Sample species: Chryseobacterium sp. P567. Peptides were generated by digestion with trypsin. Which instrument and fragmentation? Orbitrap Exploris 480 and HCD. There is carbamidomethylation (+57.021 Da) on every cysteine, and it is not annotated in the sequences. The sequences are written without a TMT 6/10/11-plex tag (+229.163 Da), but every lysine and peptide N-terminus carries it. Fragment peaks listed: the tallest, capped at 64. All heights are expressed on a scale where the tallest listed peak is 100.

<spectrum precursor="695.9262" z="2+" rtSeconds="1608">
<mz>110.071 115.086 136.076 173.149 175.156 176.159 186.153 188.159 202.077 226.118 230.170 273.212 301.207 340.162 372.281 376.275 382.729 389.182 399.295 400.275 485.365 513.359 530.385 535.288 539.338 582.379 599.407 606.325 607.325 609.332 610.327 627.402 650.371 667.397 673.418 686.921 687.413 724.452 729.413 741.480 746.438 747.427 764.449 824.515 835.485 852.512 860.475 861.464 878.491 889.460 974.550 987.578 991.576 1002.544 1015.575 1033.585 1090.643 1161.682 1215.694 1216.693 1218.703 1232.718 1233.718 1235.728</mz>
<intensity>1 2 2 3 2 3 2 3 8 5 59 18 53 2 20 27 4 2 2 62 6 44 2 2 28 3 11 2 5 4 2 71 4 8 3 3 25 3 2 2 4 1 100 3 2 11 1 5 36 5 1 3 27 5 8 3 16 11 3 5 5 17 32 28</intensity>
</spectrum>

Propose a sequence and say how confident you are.
AVLNPQYK (almost certain, 99%)

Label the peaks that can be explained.
764.449 y4
627.402 b4
400.275 b2
230.170 tag ion
301.207 b1
513.359 b3
878.491 y5
539.338 y2
376.275 y1
991.576 y6
687.413 precursor-NH3++
372.281 a2
273.212 a1
1090.643 y7
852.512 b6
599.407 a4
667.397 y3
1015.575 b7
485.365 a3
861.464 y5-NH3
226.118 internal-PQ
382.729 y4++
650.371 y3-NH3
746.438 y4-H2O
824.515 a6
987.578 a7
686.921 precursor-H2O++
724.452 b5
835.485 b6-NH3
340.162 internal-NPQ
389.182 internal-PQY
136.076 imm. Y
747.427 y4-NH3
974.550 y6-NH3

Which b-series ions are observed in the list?
b1, b2, b3, b4, b5, b6 and b7.

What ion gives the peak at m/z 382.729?
The ion observed at m/z 382.729 is y4++. It represents the last 4 residues (PQYK), charge 2+.

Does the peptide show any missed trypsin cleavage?
No missed cleavages.